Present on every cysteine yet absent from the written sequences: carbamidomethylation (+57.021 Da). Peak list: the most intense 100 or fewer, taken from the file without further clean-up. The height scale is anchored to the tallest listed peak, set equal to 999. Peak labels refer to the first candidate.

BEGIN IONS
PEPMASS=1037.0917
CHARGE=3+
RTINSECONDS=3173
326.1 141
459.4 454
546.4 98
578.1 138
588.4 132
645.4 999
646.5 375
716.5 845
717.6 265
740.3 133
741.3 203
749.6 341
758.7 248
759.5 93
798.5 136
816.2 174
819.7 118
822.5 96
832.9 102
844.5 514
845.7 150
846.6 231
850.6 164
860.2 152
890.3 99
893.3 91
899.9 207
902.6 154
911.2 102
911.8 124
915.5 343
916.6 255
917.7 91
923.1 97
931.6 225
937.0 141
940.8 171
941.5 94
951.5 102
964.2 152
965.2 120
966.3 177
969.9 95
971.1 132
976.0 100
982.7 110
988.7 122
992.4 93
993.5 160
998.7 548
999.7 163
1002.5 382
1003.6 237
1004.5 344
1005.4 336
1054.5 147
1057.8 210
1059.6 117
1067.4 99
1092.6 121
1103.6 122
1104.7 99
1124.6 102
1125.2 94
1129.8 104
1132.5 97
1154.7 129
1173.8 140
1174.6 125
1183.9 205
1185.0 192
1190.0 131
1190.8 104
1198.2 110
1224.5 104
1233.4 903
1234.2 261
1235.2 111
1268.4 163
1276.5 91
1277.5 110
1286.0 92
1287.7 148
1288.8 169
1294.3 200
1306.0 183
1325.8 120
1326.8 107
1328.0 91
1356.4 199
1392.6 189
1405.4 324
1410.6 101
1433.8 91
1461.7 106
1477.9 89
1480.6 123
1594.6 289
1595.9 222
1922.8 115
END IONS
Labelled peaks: 459.4 [y4]; 588.4 [y5]; 645.4 [y6]; 646.5 [y6 M+1]; 716.5 [y7]; 717.6 [y7 M+1]; 749.6 [y15-H2O++]; 758.7 [y15++]; 816.2 [y16++]; 844.5 [y8]; 845.7 [y8 M+1]; 846.6 [b14++]; 915.5 [y9]; 916.6 [y9 M+1]; 951.5 [b16-H2O++]; 1002.5 [y10]; 1003.6 [y10 M+1]; 1004.5 [prec-H3PO4+++]; 1054.5 [b18++]; 1103.6 [y11]; 1104.7 [y11 M+1]; 1124.6 [b20-H2O++]; 1233.4 [b22++]; 1392.6 [b11]; 1594.6 [b13]
Match: IAPCPS(+79.97)QDS(+79.97)LYSDPLDSTSAQAGEGVQR, probability 0.75

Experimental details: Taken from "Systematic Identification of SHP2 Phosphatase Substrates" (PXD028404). Sample from Homo sapiens. Sample details: strain: HEK293 SHP2 knockout; material: cells; genotype: SHP2 C459S/D425A substrate-trapping mutant; treatment: EGF. Cleaved with trypsin. Measured on LTQ Orbitrap Velos (CID). Fragment tolerance: 0.5 m/z.